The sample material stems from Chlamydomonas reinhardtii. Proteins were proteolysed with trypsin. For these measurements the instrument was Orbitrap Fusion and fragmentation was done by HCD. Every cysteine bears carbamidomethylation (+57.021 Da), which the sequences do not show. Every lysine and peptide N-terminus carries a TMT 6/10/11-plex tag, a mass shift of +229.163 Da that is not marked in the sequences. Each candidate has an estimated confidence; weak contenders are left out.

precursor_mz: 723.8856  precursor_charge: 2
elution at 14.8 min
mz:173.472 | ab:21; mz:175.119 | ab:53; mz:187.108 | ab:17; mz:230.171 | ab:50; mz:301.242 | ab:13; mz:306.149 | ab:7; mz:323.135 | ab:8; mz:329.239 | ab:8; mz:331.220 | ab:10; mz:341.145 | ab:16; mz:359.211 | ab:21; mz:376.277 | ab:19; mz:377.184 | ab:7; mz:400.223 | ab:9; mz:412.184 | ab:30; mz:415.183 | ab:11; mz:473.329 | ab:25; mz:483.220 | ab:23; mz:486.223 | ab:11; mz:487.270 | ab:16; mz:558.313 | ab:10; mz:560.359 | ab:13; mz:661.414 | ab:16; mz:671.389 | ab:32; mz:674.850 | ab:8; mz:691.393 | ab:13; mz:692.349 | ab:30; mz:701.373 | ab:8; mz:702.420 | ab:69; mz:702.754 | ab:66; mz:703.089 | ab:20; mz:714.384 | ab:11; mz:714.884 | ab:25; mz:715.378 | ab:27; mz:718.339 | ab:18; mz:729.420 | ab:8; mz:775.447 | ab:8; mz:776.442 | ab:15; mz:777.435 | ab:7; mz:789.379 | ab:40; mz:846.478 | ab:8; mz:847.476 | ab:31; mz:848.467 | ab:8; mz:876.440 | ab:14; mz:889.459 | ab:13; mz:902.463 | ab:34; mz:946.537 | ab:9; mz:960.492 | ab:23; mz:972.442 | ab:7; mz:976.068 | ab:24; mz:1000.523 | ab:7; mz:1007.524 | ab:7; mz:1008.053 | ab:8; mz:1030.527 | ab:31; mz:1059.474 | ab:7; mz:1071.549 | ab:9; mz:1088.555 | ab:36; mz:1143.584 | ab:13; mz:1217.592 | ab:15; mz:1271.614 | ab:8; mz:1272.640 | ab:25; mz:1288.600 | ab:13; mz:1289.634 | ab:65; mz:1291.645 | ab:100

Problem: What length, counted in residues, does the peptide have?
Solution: The peptide has 10 residues.

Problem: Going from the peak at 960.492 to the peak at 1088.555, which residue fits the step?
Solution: The separation is 128.063, consistent with glutamine (Q) at residue mass 128.059.

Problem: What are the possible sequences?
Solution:
#1 EQACALQLER [almost certain, 99%]

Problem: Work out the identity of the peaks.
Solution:
175.119,y1+
230.171,intact tag
331.220,a1+
359.211,b1+
400.223,y3-NH3+
487.270,b2+
558.313,b3+
714.884,prec-H2O++
715.378,prec-NH3++
718.339,b4+
729.420,y6+
789.379,b5+
889.459,y7+
902.463,b6+
960.492,y8+
1030.527,b7+
1088.555,y9+
1143.584,b8+
1272.640,b9+